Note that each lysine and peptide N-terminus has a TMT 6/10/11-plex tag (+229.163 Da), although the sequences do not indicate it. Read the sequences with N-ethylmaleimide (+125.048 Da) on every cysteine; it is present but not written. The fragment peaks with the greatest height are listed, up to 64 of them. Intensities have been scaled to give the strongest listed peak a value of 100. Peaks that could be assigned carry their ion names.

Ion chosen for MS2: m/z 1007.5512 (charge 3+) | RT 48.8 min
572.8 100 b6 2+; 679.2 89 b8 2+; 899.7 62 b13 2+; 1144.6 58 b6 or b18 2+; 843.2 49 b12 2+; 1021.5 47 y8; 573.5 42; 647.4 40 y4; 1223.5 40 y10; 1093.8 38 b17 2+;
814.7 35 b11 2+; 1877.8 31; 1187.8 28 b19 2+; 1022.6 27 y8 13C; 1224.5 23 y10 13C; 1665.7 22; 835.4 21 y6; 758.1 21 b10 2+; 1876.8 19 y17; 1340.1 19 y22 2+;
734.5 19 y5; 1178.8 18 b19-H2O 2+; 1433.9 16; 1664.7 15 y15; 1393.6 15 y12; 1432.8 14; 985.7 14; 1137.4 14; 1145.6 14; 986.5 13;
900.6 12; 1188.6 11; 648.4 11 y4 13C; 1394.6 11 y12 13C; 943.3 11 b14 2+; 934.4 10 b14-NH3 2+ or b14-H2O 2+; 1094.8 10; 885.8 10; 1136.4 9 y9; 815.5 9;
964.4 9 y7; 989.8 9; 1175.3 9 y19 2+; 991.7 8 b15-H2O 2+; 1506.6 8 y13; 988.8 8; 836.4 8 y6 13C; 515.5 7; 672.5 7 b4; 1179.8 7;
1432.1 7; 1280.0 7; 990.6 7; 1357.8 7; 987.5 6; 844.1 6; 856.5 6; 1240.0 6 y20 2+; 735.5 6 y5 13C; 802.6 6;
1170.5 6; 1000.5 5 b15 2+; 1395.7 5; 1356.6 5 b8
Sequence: ITVEKDPDSALGISDGETSPSSK (99%)
Explained intensity: 74%
Cleavages seen: 15 of 22
Protein: Cordon-bleu protein-like 1 (Cobll1, Q3UMF0)
Protein's organism: Mus musculus
Order not fixed by the main ion series: T2-V3, K5-D6, P7-D8, S9-A10, P20-K23

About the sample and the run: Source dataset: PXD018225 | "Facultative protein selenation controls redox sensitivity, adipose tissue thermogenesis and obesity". This sample is of Mus musculus origin. Peptides were produced with trypsin as the protease. For these measurements the instrument was LTQ Orbitrap Velos and fragmentation was done by CID. MS2 resolution: low (0.5 m/z tolerance).